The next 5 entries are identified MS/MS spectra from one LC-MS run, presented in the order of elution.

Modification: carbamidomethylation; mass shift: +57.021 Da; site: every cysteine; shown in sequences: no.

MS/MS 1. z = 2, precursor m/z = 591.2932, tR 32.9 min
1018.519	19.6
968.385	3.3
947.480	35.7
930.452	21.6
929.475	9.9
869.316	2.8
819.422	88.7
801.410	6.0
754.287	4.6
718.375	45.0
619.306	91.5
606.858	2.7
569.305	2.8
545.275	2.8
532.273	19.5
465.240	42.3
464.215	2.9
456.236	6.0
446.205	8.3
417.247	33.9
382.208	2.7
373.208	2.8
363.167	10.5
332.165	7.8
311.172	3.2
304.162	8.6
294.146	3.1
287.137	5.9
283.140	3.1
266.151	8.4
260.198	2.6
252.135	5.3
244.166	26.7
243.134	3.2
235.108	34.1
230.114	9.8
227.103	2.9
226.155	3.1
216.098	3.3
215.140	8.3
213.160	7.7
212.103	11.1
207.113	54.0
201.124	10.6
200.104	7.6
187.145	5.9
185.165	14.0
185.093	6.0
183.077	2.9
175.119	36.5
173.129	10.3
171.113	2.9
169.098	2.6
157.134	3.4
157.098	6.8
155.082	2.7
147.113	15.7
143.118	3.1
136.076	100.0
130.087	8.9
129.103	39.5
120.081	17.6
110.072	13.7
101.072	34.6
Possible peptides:
1. YAQTVSDIER, 99%
Bond coverage: 9 of 9
From protein: Sorting nexin-17 (SNX17, Q15036)
Taxon: Homo sapiens
Ions assigned: 175.12 -> y1, 304.16 -> y2, 417.25 -> y3, 532.27 -> y4, 619.31 -> y5, 718.38 -> y6, 819.42 -> y7, 947.48 -> y8, 1018.52 -> y9, 235.11 -> b2, 363.17 -> b3, 464.22 -> b4, 287.14 -> y2-NH3, 801.41 -> y7-H2O, 929.48 -> y8-H2O, 930.45 -> y8-NH3, 465.24 -> y8-H2O^2, 446.21 -> b4-H2O, 545.28 -> b5-H2O, 207.11 -> a2, 173.13 -> int(TV-CO), 200.10 -> int(AQ), 201.12 -> int(TV), 212.10 -> int(QT-H2O), 215.14 -> int(IE-CO), 230.11 -> int(QT), 243.13 -> int(IE), 101.07 -> imm(Q), 136.08 -> imm(Y)

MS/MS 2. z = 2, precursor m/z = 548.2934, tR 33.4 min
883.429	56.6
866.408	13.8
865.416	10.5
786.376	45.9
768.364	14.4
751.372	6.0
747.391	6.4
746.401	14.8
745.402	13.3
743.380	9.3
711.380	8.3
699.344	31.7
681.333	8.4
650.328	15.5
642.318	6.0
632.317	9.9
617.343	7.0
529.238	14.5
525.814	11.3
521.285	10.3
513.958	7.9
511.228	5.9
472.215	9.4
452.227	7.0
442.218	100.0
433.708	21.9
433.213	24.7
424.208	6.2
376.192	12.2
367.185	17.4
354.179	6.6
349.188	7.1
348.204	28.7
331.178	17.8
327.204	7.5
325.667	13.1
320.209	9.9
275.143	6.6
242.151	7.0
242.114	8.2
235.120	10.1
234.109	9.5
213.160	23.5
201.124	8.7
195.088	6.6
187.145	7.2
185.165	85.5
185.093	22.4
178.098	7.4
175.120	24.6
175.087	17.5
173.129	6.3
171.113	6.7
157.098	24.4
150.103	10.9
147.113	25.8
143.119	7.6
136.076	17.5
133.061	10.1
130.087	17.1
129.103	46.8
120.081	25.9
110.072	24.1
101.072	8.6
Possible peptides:
1. VLPSGIGHTTN, 99%
Bond coverage: 8 of 10
From protein: Mitofusin-2 (MFN2, O95140)
Taxon: Homo sapiens
Ions assigned: 133.06 -> y1, 234.11 -> y2, 472.22 -> y4, 529.24 -> y5, 642.32 -> y6, 699.34 -> y7, 786.38 -> y8, 883.43 -> y9, 442.22 -> y9^2, 213.16 -> b2, 511.23 -> y5-H2O, 681.33 -> y7-H2O, 768.36 -> y8-H2O, 865.42 -> y9-H2O, 866.41 -> y9-NH3, 433.21 -> y9-H2O^2, 433.71 -> y9-NH3^2, 185.17 -> a2, 143.12 -> int(GI-CO), 157.10 -> int(PS-CO), 171.11 -> int(GI), 185.09 -> int(PS), 195.09 -> int(GH), 242.11 -> int(PSG), 110.07 -> imm(H)

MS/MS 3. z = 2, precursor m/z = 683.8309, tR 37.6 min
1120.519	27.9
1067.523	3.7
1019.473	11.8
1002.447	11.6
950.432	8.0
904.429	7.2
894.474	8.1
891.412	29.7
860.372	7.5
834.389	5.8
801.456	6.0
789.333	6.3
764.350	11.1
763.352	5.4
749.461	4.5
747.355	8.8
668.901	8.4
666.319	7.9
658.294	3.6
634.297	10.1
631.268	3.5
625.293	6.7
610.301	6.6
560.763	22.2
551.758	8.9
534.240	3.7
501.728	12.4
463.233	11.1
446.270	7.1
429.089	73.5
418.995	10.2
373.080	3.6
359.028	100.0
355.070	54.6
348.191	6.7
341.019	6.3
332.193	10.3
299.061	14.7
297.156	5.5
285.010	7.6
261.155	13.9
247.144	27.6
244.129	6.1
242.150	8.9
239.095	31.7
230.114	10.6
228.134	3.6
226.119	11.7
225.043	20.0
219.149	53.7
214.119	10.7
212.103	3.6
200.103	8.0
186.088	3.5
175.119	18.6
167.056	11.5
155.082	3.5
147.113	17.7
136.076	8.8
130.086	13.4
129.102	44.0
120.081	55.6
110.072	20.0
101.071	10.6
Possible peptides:
1. VFTQGSHFMANK, 99%
Bond coverage: 11 of 11
From protein: U5 small nuclear ribonucleoprotein 200 kDa helicase (SNRNP200, O75643)
Taxon: Homo sapiens
Ions assigned: 147.11 -> y1, 261.16 -> y2, 332.19 -> y3, 463.23 -> y4, 610.30 -> y5, 747.36 -> y6, 834.39 -> y7, 891.41 -> y8, 1019.47 -> y9, 1120.52 -> y10, 560.76 -> y10^2, 634.30 -> y11^2, 247.14 -> b2, 348.19 -> b3, 904.43 -> b8, 129.10 -> y1-H2O, 130.09 -> y1-NH3, 244.13 -> y2-NH3, 1002.45 -> y9-NH3, 501.73 -> y9-NH3^2, 551.76 -> y10-H2O^2, 625.29 -> y11-H2O^2, 219.15 -> a2, 186.09 -> int(QG), 212.10 -> int(TQ-H2O), 230.11 -> int(TQ), 101.07 -> imm(Q), 110.07 -> imm(H), 120.08 -> imm(F)

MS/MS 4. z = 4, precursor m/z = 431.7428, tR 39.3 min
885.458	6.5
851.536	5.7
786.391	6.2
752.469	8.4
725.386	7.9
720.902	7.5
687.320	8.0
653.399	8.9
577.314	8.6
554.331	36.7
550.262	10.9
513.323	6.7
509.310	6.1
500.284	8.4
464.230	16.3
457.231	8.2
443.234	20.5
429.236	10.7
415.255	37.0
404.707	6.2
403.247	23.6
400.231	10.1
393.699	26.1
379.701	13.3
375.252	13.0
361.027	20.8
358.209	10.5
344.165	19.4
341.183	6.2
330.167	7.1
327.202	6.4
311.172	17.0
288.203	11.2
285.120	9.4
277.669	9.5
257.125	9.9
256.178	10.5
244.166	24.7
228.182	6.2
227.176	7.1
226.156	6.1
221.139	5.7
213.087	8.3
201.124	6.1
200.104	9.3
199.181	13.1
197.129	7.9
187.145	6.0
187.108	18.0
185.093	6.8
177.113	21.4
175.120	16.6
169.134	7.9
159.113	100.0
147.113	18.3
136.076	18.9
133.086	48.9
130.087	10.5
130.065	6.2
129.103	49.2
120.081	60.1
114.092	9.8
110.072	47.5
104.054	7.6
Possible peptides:
1. SVPDTVHHVVVPVNPK, 99%
Bond coverage: 9 of 15
From protein: ATP-dependent RNA helicase DDX1 (DDX1, Q92499)
Taxon: Homo sapiens
Ions assigned: 147.11 -> y1, 244.17 -> y2, 358.21 -> y3, 554.33 -> y5, 277.67 -> y5^2, 653.40 -> y6, 327.20 -> y6^2, 752.47 -> y7, 851.54 -> y8, 720.90 -> y13^2, 187.11 -> b2, 129.10 -> y1-H2O, 130.09 -> y1-NH3, 226.16 -> y2-H2O, 341.18 -> y3-NH3, 159.11 -> a2, 311.17 -> int(PVN), 550.26 -> int(PDTVH), 687.32 -> int(PDTVHH), 110.07 -> imm(H)

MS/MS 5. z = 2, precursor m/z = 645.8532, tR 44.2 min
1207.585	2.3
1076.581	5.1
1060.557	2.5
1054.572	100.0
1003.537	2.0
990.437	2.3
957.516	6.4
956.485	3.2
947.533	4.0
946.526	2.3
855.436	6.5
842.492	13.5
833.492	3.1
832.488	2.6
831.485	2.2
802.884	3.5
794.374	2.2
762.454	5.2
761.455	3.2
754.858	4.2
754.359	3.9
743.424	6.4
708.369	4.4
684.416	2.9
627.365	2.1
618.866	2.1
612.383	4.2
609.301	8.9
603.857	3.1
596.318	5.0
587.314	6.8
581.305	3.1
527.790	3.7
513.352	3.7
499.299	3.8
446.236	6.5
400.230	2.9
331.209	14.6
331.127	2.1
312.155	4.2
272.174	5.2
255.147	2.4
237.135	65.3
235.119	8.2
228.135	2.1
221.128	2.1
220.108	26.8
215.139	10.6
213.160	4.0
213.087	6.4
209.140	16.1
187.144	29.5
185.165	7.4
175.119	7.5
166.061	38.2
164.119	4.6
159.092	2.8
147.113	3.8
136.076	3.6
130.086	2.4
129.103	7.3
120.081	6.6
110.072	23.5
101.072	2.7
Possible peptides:
1. VHPDVMLVQPR, 99%
Bond coverage: 10 of 10
From protein: Importin subunit beta-1 (KPNB1, Q14974)
Taxon: Homo sapiens
Ions assigned: 175.12 -> y1, 272.17 -> y2, 400.23 -> y3, 499.30 -> y4, 612.38 -> y5, 743.42 -> y6, 842.49 -> y7, 957.52 -> y8, 1054.57 -> y9, 527.79 -> y9^2, 596.32 -> y10^2, 237.14 -> b2, 255.15 -> y2-NH3, 587.31 -> y10-H2O^2, 209.14 -> a2, 185.17 -> int(LV-CO), 213.09 -> int(PD), 213.16 -> int(LV), 228.14 -> int(VQ), 235.12 -> int(HP), 312.16 -> int(PDV), 101.07 -> imm(Q), 110.07 -> imm(H)

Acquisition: Origin (species): Homo sapiens. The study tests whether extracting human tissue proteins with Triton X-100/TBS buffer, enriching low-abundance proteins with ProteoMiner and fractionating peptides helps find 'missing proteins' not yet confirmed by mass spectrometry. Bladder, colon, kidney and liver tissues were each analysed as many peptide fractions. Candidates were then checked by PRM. Conditions of this sample: material: bladder tissue; method: LC-MS/MS, Q Exactive HF. Fragmentation type: HCD.